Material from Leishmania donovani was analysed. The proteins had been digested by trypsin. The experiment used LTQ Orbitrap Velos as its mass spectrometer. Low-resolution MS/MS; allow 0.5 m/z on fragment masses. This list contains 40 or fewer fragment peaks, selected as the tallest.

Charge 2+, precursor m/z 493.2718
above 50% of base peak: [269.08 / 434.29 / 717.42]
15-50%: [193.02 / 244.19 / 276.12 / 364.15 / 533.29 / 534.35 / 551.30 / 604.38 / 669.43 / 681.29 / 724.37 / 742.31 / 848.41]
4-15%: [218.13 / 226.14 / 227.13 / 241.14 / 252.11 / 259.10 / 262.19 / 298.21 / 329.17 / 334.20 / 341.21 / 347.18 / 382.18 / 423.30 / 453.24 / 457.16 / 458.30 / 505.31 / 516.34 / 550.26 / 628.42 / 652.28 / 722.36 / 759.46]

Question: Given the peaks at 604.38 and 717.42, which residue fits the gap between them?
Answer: The gap equals 113.04 and corresponds to leucine or isoleucine (L/I), which has a residue mass of 113.08.

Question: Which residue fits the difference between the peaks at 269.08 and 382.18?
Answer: Gap 113.10: leucine or isoleucine (L/I), residue mass 113.08.

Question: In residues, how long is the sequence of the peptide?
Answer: The peptide is 8 residues long.

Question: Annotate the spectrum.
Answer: 226.14 is y2-H2O; 241.14 is a2; 244.19 is y2; 252.11 is b2-NH3; 269.08 is b2; 341.21 is y3-NH3; 364.15 is b3-H2O; 382.18 is b3; 453.24 is a4; 505.31 is y4; 604.38 is y5; 628.42 is b5; 717.42 is y6; 724.37 is b6-H2O; 742.31 is b6; 848.41 is y7

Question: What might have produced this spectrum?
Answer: HMLVFNPK 0.99